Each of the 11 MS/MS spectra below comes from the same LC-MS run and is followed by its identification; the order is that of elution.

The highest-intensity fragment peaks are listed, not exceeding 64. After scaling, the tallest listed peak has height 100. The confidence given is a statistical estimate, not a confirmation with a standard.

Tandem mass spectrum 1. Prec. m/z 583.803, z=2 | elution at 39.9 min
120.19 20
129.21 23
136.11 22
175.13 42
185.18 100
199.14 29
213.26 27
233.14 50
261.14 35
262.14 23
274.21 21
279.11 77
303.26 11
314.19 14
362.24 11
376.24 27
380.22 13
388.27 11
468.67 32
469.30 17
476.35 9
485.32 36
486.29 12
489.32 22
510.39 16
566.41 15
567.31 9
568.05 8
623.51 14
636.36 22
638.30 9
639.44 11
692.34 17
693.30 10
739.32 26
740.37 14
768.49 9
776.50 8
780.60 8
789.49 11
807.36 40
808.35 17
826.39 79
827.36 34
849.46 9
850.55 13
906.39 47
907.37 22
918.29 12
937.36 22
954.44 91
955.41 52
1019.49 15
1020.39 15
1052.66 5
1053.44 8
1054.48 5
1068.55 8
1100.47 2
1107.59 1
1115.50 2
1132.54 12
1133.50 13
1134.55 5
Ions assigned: y1+ 175.13 | y3+ 376.24 | y4+ 489.32 | y5+ 636.36 | y6+ 739.32 | y7+ 826.39 | y8+ 954.44 | b2+ 213.26 | a2+ 185.18 | Imm-F 120.19 | y6+ M+1 740.37 | y7+ M+1 827.36 | y8+ M+1 955.41
Top hit: VIQSCFLSNR
How sure: probable

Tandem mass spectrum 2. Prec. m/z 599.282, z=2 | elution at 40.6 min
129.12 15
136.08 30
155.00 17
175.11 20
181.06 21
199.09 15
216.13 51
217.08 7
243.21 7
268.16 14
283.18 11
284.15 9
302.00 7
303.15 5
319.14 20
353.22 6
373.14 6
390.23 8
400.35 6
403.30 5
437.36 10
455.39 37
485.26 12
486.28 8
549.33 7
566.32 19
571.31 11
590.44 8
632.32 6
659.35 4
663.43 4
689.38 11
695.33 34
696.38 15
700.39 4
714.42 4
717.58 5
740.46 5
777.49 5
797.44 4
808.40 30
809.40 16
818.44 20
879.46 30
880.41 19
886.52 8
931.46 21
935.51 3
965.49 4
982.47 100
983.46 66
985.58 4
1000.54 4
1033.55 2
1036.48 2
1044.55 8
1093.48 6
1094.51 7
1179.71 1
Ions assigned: y1+ 175.11 | y3+ 437.36 | y4+ 566.32 | y5+ 695.33 | y6+ 808.40 | y7+ 879.46 | y8+ 982.47 | b2+ 216.13 | b3+ 319.14 | b4+ 390.23 | b6+ 632.32 | y4-NH3+ 549.33 | y8-NH3+ 965.49 | y9-NH3+ 1093.48 | b2-NH3+ 199.09 | b3-NH3+ 302.00 | b4-NH3+ 373.14 | b5-H2O+ 485.26 | precursor-H2O++ 590.44 | Imm-Y 136.08 | y5+ M+1 696.38 | y6+ M+1 809.40 | y7+ M+1 880.41 | y8+ M+1 983.46
Top hit: SQCALEEYVR
How sure: probable

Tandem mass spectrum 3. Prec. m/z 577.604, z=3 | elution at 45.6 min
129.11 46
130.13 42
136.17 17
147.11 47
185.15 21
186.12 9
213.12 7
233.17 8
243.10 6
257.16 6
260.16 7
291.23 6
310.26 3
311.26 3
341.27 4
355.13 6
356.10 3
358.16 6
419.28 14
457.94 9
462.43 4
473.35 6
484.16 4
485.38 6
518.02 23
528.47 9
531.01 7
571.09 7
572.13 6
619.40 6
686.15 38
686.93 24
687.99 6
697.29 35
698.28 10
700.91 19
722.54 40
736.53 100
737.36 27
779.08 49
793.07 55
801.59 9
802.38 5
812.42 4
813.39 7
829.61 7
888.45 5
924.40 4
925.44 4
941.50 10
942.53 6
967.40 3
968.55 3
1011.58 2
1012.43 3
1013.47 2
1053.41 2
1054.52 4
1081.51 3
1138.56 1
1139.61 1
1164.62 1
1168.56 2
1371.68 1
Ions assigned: y1+ 147.11 | y2+ 260.16 | y8++ 518.02 | b3+ 419.28 | b5+ 697.29 | b7+ 1012.43 | b8+ 1168.56 | b10++ 700.91 | b11++ 736.53 | b12++ 793.07 | y2-NH3+ 243.10 | y12-H2O++ 779.08 | a1+ or y1-H2O+ 129.11 | Imm-Y 136.17 | b5+ M+1 698.28 | b7+ M+1 1013.47
Top hit: RFDYDWERECAIK
How sure: probable

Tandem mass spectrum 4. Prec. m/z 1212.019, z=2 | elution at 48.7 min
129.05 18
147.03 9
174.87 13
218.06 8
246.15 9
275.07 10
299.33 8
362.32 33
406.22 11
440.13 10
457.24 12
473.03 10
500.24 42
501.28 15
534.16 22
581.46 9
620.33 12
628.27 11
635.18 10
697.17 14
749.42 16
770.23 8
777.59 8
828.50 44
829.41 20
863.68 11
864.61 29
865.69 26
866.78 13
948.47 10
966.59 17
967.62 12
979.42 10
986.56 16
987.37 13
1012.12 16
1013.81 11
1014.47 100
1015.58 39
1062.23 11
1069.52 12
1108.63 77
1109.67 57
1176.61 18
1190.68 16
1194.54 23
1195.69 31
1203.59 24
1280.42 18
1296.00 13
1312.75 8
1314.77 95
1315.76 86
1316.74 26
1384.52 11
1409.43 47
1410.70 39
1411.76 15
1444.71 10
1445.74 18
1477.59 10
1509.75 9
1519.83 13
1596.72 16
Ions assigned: y1+ 147.03 | y2+ 218.06 | y3+ 275.07 | y4+ 362.32 | y6+ 620.33 | y7+ 749.42 | y8+ 864.61 | y9+ 979.42 | y13+ 1409.43 | b4+ 500.24 | b5+ 628.27 | b7+ 828.50 | b8+ 1014.47 | b12+ 1444.71 | a8+ 986.56 | a1+ or y1-H2O+ 129.05 | b4+ M+1 501.28 | b7+ M+1 829.41 | b8+ M+1 1015.58
Top hit: RVEDQSIWPSMDDDEEESGAK
How sure: confident

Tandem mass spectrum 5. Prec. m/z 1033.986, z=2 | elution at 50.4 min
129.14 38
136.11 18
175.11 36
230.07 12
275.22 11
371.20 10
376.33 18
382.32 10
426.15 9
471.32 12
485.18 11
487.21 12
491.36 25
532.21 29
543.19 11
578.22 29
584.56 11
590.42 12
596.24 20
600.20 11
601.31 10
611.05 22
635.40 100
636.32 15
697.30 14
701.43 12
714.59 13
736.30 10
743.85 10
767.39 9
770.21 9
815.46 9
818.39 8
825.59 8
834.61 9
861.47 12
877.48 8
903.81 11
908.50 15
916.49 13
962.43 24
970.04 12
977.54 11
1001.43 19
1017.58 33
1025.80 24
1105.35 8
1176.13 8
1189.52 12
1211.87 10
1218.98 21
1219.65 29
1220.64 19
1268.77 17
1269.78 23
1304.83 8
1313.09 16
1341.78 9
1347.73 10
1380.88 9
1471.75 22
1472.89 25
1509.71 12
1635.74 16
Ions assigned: y3+ 275.22 | y4+ 376.33 | y5+ 491.36 | y6+ 590.42 | y9+ 962.43 | y11+ 1189.52 | y14+ 1471.75 | b7+ 596.24 | b11+ 977.54 | b12+ 1105.35 | y2-H2O+ 129.14 | b7-H2O+ 578.22 | b10-NH3+ 861.47 | b13-NH3+ 1219.65 | a9+ or y14++ 736.30 | Imm-Y 136.11 | b13-NH3+ M+1 1220.64 | y14+ M+1 1472.89
Top hit: GGYGGGM(ox)PANVQMQLVDTKAG
How sure: probable

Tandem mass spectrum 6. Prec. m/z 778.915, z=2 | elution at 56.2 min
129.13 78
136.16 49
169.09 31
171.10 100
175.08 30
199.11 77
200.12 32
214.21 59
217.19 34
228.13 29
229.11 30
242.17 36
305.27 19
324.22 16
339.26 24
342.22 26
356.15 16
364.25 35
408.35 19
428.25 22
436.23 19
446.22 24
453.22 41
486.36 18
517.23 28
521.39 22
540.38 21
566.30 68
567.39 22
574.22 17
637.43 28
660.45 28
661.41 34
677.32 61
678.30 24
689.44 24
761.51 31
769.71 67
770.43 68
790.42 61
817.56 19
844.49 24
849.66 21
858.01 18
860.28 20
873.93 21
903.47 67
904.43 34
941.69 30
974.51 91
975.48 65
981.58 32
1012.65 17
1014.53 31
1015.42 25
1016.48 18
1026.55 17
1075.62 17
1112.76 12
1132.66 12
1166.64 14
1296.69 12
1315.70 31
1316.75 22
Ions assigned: y4+ 446.22 | y5+ 574.22 | y6+ 677.32 | y7+ 790.42 | y8+ 903.47 | y9+ 974.51 | y12+ 1315.70 | b2+ 242.17 | b3+ 356.15 | y1-H2O+ 129.13 | y4-H2O+ 428.25 | b3-NH3+ 339.26 | b4-NH3+ 453.22 | b5-NH3+ 566.30 | b6-NH3+ 637.43 | a2+ 214.21 | precursor-H2O++ 769.71 | b5-NH3+ M+1 567.39 | y6+ M+1 678.30 | y8+ M+1 904.43 | y9+ M+1 975.48 | y12+ M+1 1316.75
Top hit: QLNNLALLCQNQGK
How sure: probable

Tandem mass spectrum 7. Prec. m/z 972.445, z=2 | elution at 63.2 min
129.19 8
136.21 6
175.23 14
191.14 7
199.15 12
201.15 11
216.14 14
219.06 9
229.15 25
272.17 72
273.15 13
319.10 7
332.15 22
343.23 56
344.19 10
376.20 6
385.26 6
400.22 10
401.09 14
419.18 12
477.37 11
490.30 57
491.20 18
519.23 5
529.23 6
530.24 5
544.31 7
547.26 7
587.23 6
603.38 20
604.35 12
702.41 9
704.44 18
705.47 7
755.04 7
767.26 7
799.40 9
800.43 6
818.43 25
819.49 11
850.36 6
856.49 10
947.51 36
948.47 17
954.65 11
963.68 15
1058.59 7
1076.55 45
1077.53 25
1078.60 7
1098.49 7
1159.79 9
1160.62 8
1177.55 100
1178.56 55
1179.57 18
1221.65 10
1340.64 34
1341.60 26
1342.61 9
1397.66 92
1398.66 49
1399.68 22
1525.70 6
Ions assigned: y1+ 175.23 | y2+ 272.17 | y3+ 343.23 | y4+ 490.30 | y5+ 603.38 | y6+ 704.44 | y7+ 818.43 | y8+ 947.51 | y9+ 1076.55 | y10+ 1177.55 | y11+ 1340.64 | y12+ 1397.66 | y13+ 1525.70 | b2+ 229.15 | b3+ 332.15 | b4+ 419.18 | b5+ 547.26 | b7+ 767.26 | y9-H2O+ 1058.59 | b4-H2O+ 401.09 | b5-H2O+ 529.23 | b6-NH3+ 587.23 | b8-H2O+ 850.36 | a2+ 201.15 | a5+ 519.23 | a10+ 1098.49 | precursor-H2O++ 963.68 | Imm-Y 136.21 | y4+ M+1 491.20 | y6+ M+1 705.47 | y7+ M+1 819.49 | y8+ M+1 948.47 | y9+ M+1 1077.53 | y10+ M+1 1178.56 | y12+ M+1 1398.66
Top hit: LDCSQGYTEENTIFAPR
How sure: probable

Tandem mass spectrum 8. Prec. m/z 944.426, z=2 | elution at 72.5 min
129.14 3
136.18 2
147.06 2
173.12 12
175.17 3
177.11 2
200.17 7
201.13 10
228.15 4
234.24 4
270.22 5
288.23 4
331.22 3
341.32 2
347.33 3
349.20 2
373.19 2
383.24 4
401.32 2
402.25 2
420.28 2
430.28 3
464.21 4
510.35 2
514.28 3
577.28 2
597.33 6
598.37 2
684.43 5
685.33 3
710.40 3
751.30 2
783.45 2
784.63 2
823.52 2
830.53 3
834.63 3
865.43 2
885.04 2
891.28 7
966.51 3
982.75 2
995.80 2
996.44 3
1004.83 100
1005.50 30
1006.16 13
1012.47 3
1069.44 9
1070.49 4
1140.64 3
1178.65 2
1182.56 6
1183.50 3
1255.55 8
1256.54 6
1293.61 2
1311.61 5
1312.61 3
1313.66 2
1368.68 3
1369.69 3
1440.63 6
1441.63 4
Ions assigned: y1+ 147.06 | y4+ 464.21 | y7+ 751.30 | y8+ 865.43 | y9+ 966.51 | y10+ 1069.44 | y11+ 1182.56 | y13+ 1440.63 | b4+ 349.20 | y1-H2O+ 129.14 | b4-H2O+ 331.22 | b5-H2O+ 430.28 | b10-H2O+ 1005.50 | a2+ 177.11 | a3+ 234.24 | y10+ M+1 1070.49 | y11+ M+1 1183.50 | y13+ M+1 1441.63
Top hit: GFGSVEELCTNSSLGMEK
How sure: probable

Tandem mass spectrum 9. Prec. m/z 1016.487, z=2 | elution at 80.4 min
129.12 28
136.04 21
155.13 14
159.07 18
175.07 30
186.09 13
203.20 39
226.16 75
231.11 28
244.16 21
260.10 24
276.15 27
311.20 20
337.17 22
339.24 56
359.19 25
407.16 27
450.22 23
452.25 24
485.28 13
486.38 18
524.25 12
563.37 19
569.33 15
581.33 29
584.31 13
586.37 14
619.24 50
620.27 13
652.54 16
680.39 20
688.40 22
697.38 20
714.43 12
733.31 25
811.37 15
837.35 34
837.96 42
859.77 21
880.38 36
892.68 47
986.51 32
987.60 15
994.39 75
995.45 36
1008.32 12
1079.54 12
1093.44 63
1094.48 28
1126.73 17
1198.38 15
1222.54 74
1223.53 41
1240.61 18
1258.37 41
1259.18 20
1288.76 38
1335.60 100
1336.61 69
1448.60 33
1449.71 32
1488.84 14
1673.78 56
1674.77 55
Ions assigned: y1+ 175.07 | y3+ 407.16 | y5+ 619.24 | y6+ 733.31 | y7+ 880.38 | y8+ 994.39 | y9+ 1093.44 | y10+ 1222.54 | y11+ 1335.60 | y12+ 1448.60 | y14+ 1673.78 | y14++ 837.35 | b2+ 231.11 | b3+ 359.19 | b5+ 584.31 | b6+ 697.38 | b6-NH3+ 680.39 | a2+ 203.20 | y5+ M+1 620.27 | y8+ M+1 995.45 | y9+ M+1 1094.48 | y10+ M+1 1223.53 | y11+ M+1 1336.61 | y12+ M+1 1449.71 | y14+ M+1 1674.77
Top hit: VMQPQILEVNFNPDCER
How sure: probable

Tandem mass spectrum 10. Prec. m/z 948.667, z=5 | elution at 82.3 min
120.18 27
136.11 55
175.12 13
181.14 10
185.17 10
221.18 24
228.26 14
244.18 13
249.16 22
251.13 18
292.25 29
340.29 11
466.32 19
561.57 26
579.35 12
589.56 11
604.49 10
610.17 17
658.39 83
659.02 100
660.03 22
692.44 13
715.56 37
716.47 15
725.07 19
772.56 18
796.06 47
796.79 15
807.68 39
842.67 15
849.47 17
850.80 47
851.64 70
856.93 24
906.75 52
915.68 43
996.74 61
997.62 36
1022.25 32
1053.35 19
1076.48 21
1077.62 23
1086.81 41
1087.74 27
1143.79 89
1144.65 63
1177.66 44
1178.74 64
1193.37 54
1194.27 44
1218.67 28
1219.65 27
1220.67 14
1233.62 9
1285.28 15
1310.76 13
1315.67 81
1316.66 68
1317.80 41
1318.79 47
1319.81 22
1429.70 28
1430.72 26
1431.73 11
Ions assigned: y1+ 175.12 | y3+ 466.32 | y4+ 579.35 | y5+ 692.44 | y8++ 561.57 | y9+ 1218.67 | y10+ 1315.67 | y10++ 658.39 | y11+ 1429.70 | y11++ 715.56 | y16++ 996.74 | y17++ 1053.35 | y21+++ 856.93 | b2+ 249.16 | b7+ 849.47 | b9+ 1076.48 | b10+ 1177.66 | b10++ 589.56 | b18++ 1022.25 | b19++ 1086.81 | b20++ 1143.79 | b21++ 1193.37 | b21+++ 796.06 | a2+ 221.18 | b14++ or y13++ 807.68 | Imm-F 120.18 | Imm-Y 136.11 | y10+ M+1 1316.66 | y11+ M+1 1430.72
Top hit: TFTSQHFVQTPNKPDVTNENVFCIYQSAINPPHYELIYQR
How sure: probable

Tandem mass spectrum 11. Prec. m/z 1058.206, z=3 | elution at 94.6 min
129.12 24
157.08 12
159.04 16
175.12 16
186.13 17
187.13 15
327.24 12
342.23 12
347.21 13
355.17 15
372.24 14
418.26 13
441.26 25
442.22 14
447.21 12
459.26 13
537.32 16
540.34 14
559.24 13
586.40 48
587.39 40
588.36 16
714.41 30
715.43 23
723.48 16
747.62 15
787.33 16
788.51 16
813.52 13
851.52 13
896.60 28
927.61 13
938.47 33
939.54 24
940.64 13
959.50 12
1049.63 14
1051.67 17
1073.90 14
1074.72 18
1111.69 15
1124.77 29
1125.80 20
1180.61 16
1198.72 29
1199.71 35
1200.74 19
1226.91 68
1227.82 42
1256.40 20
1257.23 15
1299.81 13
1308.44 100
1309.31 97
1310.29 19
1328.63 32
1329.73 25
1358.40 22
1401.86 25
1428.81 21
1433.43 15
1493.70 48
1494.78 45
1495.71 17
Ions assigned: y1+ 175.12 | y5+ 537.32 | y7+ 723.48 | y8+ 851.52 | y9+ 938.47 | y10+ 1051.67 | y11+ 1180.61 | y14+ 1493.70 | y14++ 747.62 | y17++ 896.60 | y21++ 1073.90 | y22++ 1124.77 | y24++ 1226.91 | y25++ 1308.44 | b4+ 372.24 | b5+ 459.26 | y1-H2O+ 157.08 | y4-H2O+ 418.26 | b4-NH3+ 355.17 | b5-H2O+ 441.26 | b6-H2O+ 540.34 | a2+ 159.04 | y9+ M+1 939.54 | y14+ M+1 1494.78
Top hit: VSANSVYGFTGAQVGKLPCLEISQSVTGFGR
How sure: probable

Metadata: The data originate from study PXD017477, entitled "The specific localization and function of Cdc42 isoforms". Sample source (organism): Homo sapiens. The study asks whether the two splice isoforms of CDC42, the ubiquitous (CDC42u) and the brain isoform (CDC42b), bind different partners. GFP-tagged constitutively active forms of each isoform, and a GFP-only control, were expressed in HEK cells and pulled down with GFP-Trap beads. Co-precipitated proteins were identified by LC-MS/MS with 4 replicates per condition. Experimental condition: strain: HEK; material: cell lysate; extract: GFP-Trap immunoprecipitation, on-bead trypsin/LysC digest; time: 2 days after transfection. The protein sample was treated with trypsin for digestion. Which instrument and fragmentation? Orbitrap Fusion and HCD. Fragment masses are of low resolution, good to about 0.5 m/z.